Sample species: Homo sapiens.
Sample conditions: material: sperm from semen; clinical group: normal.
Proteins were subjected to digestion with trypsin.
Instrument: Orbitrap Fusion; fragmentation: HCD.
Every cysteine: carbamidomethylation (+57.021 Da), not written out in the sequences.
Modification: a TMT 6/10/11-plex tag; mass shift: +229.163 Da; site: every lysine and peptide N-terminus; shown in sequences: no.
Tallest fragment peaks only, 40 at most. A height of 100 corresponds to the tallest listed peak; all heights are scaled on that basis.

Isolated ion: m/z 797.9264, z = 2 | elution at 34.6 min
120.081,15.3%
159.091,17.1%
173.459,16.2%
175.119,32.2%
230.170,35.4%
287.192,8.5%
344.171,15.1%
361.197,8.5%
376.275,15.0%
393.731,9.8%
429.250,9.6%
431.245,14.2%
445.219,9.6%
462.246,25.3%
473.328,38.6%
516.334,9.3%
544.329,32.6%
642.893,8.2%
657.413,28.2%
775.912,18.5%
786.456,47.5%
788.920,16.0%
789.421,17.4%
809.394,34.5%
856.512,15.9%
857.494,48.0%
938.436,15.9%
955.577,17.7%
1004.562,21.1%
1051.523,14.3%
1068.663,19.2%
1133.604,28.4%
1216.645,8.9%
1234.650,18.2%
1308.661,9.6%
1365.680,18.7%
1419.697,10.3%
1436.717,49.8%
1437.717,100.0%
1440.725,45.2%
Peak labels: y1 +R at 175.119; y2 +W at 361.197; y3 +T at 462.246; y6 +AFE at 809.394; y7 +E at 938.436; y8 +I at 1051.523; y11 +GSL at 1308.661; b1 +G at 287.192; b3 +GS at 431.245; b4 +L at 544.329; b5 +I at 657.413; b6 +E at 786.456; b7 +A at 857.494; b8 +F at 1004.562; b9 +E at 1133.604; b10 +T at 1234.650; y2-NH3 at 344.171; y3-NH3 at 445.219; b10-H2O at 1216.645; a4 at 516.334; p-H2O++ at 788.920; immonium F at 120.081; immonium W at 159.091; cleaved tag at 230.170; p-H2O++ 13C at 789.421
ID: GGSLIEAFETWR
Confidence: firm
Mods: only the fixed ones
Calculated mass: 1593.8354 Da
Precursor mass error: +1.8 ppm
Intensity explained: 57%
Bonds covered: 10 of 11
Source protein: Dihydropyrimidinase (DPYS, Q14117)
Protein positions: 107-118
Organism: Homo sapiens
Precursor neutral mass: 1593.838 Da